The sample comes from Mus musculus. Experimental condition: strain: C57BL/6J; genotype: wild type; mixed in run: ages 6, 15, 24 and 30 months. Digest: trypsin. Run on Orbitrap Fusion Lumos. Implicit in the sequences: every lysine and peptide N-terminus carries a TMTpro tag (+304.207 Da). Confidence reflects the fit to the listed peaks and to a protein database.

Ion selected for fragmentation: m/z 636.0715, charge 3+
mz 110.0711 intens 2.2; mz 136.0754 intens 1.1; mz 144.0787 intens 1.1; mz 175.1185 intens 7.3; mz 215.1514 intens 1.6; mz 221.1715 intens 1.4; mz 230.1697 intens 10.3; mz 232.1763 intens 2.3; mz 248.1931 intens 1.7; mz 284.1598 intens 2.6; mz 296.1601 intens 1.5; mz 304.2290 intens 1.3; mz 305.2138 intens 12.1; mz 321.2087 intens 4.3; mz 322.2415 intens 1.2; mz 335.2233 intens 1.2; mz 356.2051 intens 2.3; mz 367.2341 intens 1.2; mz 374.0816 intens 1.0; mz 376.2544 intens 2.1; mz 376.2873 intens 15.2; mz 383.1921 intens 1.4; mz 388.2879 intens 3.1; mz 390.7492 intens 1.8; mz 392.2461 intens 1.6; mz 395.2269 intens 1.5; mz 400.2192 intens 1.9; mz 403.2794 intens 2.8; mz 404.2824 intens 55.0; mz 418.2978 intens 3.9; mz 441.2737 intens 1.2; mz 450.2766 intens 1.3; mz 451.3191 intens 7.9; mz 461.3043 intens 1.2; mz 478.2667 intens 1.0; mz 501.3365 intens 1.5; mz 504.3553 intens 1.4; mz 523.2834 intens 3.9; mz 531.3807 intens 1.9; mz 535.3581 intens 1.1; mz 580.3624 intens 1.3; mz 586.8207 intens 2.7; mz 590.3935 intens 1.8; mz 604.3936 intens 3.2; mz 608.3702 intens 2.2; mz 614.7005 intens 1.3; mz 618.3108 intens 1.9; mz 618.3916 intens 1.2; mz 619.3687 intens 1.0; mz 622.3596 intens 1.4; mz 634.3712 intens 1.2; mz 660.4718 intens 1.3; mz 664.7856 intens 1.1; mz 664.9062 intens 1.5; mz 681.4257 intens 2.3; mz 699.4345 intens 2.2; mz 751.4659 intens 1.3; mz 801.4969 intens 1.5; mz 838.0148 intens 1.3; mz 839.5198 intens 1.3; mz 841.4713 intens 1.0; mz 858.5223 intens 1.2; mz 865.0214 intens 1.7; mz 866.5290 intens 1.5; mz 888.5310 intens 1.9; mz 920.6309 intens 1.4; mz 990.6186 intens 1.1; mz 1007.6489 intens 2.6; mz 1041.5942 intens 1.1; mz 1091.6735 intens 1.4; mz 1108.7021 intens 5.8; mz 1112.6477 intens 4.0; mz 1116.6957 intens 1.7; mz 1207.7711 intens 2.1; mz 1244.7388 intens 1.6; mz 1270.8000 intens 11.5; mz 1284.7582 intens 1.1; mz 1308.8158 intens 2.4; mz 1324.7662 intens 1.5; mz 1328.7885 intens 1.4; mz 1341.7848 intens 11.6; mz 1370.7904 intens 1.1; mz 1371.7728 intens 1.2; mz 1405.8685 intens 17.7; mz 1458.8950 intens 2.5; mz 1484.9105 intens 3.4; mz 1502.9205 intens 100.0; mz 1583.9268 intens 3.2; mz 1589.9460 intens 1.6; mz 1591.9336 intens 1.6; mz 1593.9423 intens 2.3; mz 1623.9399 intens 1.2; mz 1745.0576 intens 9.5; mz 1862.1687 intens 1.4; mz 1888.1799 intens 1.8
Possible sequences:
  VPPTVTSTVLKR, confident, 99%
Modifications: only the fixed ones; Formula: C74[13C]14H154N18[15N]4O23; Theoretical neutral mass: 1905.1908 Da; Matched intensity: 59%; Cleavages seen: 8 of 11; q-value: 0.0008; Protein: Collagen alpha-1(XII) chain (Col12a1, Q60847); Protein positions: 1043-1054; Taxon: Mus musculus; Residues whose order the peaks leave open: T8-K11
Peak labels: y1 (175.1185), PPT internal (296.1601), tag ion (305.2138), a1 (376.2873), PPTV internal (395.2269), b1 (404.2824), b2 (501.3365), y2-NH3 (590.3935), y8^2 (604.3936), b4-H2O (681.4257), b4 (699.4345), y5 (920.6309), y6-NH3 (990.6186), y6 (1007.6489), y7-NH3 (1091.6735), y7 (1108.7021), y8 (1207.7711), y9 (1308.8158), y10 (1405.8685), y11-H2O (1484.9105), y11 (1502.9205)